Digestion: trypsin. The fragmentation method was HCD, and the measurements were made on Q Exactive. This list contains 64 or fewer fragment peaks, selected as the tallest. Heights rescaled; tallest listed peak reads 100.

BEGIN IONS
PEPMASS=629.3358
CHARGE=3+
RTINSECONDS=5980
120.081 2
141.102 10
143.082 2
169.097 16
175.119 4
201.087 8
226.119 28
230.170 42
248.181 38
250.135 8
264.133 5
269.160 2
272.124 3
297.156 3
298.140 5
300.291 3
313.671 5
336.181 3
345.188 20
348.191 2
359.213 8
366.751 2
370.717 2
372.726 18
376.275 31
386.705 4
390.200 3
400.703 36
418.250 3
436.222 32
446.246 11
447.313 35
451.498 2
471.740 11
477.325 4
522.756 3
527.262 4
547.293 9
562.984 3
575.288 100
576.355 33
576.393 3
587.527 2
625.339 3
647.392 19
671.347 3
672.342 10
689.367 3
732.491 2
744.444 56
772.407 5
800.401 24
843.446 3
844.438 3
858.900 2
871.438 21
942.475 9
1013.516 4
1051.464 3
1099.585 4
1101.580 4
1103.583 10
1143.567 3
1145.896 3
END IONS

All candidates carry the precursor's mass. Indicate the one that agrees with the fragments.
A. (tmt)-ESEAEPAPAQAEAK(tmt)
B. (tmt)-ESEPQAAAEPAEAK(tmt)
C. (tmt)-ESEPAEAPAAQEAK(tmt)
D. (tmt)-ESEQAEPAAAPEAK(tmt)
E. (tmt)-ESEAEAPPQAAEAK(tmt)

Select B ((tmt)-ESEPQAAAEPAEAK(tmt)).

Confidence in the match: very high, 99%
Fragment matches:
mz,ion
575.288,b3+
744.444,y5+
230.170,tag ion
447.313,y2+
576.355,y3+
376.275,y1+
226.119,internal PQ
800.401,b5+
871.438,b6+
647.392,y4+
372.726,y5++
169.097,internal PA
446.246,b2+
141.102,internal PA-CO
672.342,b4+
942.475,b7+
547.293,a3+
359.213,b1+
201.087,internal AE
772.407,a5+
298.140,internal AEP
1013.516,b8+
297.156,internal PQA
843.446,a6+
272.124,internal AAE
418.250,a2+
143.082,internal AA